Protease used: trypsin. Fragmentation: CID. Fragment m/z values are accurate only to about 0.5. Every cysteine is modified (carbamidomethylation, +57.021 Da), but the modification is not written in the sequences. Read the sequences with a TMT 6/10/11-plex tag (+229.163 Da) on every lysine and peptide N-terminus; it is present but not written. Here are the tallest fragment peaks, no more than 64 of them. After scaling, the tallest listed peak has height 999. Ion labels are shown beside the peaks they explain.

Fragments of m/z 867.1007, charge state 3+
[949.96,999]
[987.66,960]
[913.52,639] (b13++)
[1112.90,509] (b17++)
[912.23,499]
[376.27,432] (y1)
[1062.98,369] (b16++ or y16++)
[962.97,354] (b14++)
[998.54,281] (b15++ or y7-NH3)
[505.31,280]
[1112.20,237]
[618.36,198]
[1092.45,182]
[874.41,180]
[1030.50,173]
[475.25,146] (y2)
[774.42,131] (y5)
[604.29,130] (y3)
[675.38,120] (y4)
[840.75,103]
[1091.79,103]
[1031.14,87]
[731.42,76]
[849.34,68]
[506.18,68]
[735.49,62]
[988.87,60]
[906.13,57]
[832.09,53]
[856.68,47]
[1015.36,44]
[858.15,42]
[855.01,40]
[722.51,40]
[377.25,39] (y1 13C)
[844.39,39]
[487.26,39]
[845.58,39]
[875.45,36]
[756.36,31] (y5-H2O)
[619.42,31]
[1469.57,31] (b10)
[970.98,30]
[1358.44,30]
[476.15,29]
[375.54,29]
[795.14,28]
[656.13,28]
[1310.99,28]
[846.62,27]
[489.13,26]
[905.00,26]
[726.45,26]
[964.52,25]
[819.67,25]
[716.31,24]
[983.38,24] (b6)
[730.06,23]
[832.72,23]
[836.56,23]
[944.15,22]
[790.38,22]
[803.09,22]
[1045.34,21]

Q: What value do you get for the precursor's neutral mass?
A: Subtract 1.00728 from the m/z and multiply the result by 3: 2598.280 Da.

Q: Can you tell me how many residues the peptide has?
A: Residue count: 18.

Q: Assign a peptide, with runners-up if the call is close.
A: MDSYEQEEDIDQIVAEVK - almost certain